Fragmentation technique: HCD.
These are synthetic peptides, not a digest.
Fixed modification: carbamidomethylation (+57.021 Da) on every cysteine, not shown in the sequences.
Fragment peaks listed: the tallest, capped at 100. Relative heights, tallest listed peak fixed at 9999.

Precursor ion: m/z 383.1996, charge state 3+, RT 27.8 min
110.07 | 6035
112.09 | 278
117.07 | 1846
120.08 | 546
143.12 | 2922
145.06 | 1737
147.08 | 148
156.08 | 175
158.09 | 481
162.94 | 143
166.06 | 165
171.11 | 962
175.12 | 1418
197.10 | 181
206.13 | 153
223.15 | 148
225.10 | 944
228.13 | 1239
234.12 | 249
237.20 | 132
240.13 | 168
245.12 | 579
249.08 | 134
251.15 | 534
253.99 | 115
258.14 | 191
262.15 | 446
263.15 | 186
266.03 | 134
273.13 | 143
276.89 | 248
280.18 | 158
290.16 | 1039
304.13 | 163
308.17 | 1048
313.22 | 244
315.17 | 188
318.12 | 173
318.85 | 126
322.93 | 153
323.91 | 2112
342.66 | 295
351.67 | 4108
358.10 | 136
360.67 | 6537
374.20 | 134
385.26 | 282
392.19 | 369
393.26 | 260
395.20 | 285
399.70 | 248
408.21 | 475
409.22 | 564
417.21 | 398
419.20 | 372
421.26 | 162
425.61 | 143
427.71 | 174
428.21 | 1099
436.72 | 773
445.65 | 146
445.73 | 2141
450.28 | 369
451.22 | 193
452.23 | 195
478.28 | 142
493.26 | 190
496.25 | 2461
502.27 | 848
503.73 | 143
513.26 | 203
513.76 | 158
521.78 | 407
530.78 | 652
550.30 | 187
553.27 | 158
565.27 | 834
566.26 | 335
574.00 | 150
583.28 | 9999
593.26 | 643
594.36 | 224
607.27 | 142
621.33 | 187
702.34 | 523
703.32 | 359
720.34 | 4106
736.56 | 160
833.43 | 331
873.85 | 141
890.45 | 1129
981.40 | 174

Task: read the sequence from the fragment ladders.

From precursor m/z 383.1996 and charge 3+, the neutral mass comes to 1146.577 Da.

The y ladder begins at 19.018 (water plus a proton) and is read from the C-terminus:
y1 175.12: +156.10 = R
y2 262.15: +87.03 = S
y3 409.22: +147.07 = F
y4 496.25: +87.03 = S
y5 583.28: +87.03 = S
y6 720.34: +137.06 = H
y7 833.43: +113.09 = L/I
y8 890.45: +57.02 = G
The last y ion falls 257.13 short of MH+, which corresponds to a gap that could be A + W, or E + K, or R + T

Here is the b series, read from the N-terminus and starting from a proton (1.007):
b2 145.06: +144.05 = a gap that could be G + S
b3 258.14: +113.08 = L/I
b4 315.17: +57.03 = G

Together the steps give (144.05 Da)LGLHSSFSR, with each open stretch written as its mass. Read L as L or I.

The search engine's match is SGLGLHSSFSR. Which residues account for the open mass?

The gap of 144.05 is SG, calculated 144.053.
Total: 1146.578 Da calculated, 1146.577 Da from the precursor.

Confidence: 0.99
Fragment matches: 110.07 Imm-H, 112.09 Imm-R-NH3, 117.07 a2, 120.08 Imm-F, 143.12 int. GL-CO, 145.06 b2, 158.09 y1-NH3, 171.11 int. GL, 175.12 y1, 197.10 int. HS-CO, 223.15 int. LH-CO, 225.10 int. HS, 228.13 int. GLG, 240.13 b3-H2O, 245.12 y2-NH3, 251.15 int. LH, 258.14 b3, 262.15 y2, 308.17 int. GLH, 315.17 b4, 351.67 y6-H2O 2+, 360.67 y6 2+, 392.19 y3-NH3, 395.20 int. GLHS, 408.21 y7-H2O 2+, 409.22 y3, 417.21 y7 2+, 421.26 int. LGLH, 436.72 y8-H2O 2+, 445.73 y8 2+, 493.26 y9-H2O 2+, 496.25 y4, 502.27 y9 2+, 521.78 y10-H2O 2+, 530.78 y10 2+, 565.27 y5-H2O, 583.28 y5, 702.34 y6-H2O, 720.34 y6, 833.43 y7, 890.45 y8